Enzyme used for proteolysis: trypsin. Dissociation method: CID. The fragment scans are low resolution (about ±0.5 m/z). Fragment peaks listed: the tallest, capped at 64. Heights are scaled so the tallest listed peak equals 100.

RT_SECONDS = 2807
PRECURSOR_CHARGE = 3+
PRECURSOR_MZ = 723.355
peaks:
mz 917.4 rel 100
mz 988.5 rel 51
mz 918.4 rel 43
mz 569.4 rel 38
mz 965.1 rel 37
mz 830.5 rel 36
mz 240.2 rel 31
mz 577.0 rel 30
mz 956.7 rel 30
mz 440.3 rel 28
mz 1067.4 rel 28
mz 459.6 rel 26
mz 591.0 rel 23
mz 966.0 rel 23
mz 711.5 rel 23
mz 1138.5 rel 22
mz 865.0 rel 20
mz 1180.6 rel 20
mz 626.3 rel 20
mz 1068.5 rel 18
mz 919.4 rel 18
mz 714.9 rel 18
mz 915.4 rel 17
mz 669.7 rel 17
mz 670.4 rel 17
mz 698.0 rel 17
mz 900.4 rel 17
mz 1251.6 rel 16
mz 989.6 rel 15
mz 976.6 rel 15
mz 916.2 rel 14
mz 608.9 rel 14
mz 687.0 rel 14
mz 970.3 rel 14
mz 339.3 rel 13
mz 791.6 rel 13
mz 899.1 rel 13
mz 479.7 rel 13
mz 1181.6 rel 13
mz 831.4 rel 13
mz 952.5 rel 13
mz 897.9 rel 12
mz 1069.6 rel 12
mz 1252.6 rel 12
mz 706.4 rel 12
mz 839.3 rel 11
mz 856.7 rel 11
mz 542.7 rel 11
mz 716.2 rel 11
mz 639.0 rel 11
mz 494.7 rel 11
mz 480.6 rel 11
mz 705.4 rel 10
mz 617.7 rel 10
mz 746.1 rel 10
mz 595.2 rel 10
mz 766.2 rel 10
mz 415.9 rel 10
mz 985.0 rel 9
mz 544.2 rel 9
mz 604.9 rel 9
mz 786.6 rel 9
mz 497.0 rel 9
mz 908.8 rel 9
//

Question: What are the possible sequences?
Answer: SELK(+6)MEIDDLASNM(ox)ETVSK(+6)
Estimated confidence: 99%

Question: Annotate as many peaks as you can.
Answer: [(240.2, "y2"), (339.3, "y3"), (440.3, "y4"), (569.4, "y5"), (716.2, "y6"), (830.5, "y7"), (415.9, "y7++"), (917.4, "y8"), (988.5, "y9"), (494.7, "y9++"), (608.9, "y11++"), (976.6, "y17++"), (952.5, "b8"), (1180.6, "b10"), (591.0, "b10++"), (1251.6, "b11"), (626.3, "b11++"), (865.0, "b15++"), (915.4, "b16++"), (965.1, "b17++"), (706.4, "b6-H2O"), (831.4, "y7 isotope"), (918.4, "y8 isotope"), (989.6, "y9 isotope"), (1181.6, "b10 isotope"), (1252.6, "b11 isotope")]

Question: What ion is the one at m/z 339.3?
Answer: Peak m/z 339.3 -> y3: the last 3 residues (VSK), charge 1+.

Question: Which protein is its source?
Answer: Myosin-4 (Myh4, Q5SX39), residues 1226 to 1244.